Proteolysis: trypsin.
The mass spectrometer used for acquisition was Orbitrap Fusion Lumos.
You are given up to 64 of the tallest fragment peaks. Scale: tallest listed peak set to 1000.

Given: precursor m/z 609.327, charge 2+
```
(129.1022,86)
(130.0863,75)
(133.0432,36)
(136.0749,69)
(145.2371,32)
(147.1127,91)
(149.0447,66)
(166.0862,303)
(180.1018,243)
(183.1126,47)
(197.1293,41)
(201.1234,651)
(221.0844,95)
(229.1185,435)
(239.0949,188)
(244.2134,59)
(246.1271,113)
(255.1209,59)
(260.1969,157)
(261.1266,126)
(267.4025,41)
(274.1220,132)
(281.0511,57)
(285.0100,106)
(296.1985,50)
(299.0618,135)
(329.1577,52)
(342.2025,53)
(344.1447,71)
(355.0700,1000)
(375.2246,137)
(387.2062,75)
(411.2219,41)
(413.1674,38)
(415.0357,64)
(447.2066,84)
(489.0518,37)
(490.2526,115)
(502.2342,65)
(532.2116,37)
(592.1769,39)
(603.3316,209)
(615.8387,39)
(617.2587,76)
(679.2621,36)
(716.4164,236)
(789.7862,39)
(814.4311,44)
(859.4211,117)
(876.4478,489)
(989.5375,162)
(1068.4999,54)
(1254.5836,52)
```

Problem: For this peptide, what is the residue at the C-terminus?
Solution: It is lysine (K).

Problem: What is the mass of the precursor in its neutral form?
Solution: 1216.639 Da, from (m/z − 1.00728) × 2.

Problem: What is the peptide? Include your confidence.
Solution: DLIC(+57.02)LLDDLK - firm

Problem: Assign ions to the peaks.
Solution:
129.1022: y1-H2O
130.0863: y1-NH3
133.0432: imm. C(cam)
147.1127: y1
201.1234: a2
229.1185: b2
246.1271: int IC(+57.02)-CO
260.1969: y2
274.1220: int IC(+57.02)
342.2025: b3
344.1447: int LDD
375.2246: y3
387.2062: int LIC(+57.02)
490.2526: y4
502.2342: b4
603.3316: y5
716.4164: y6
859.4211: y7-NH3
876.4478: y7
989.5375: y8

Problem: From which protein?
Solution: TLDc domain-containing protein (EHI_155720, C4LWC1), residues 73 to 82.

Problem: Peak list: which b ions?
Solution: b2, b3 and b4.